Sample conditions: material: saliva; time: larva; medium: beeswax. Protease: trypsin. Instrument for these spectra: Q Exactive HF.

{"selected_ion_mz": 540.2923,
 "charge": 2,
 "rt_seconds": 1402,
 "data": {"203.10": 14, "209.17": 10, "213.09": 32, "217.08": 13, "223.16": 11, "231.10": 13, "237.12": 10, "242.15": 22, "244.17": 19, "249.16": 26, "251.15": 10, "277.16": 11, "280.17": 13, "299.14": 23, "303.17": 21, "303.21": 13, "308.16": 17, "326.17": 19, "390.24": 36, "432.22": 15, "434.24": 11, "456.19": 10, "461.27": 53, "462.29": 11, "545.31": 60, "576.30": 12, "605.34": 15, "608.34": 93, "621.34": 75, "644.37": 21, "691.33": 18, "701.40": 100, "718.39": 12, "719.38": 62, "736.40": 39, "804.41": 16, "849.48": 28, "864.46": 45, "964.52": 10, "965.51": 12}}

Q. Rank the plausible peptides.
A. ETLQFASGVK
Match confidence: confident

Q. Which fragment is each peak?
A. 203.10 = a2; 213.09 = b2-H2O; 231.10 = b2; 326.17 = b3-H2O; 390.24 = y4; 461.27 = y5; 608.34 = y6; 718.39 = y7-H2O; 719.38 = y7-NH3; 736.40 = y7; 849.48 = y8

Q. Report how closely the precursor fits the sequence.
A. Expected m/z 540.2902; deviation +3.9 ppm.

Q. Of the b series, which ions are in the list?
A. b2.

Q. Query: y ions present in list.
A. y4, y5, y6, y7 and y8.

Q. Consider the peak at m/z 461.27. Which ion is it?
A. The signal at m/z 461.27 is annotated y5: the last 5 residues (ASGVK), charge 1+.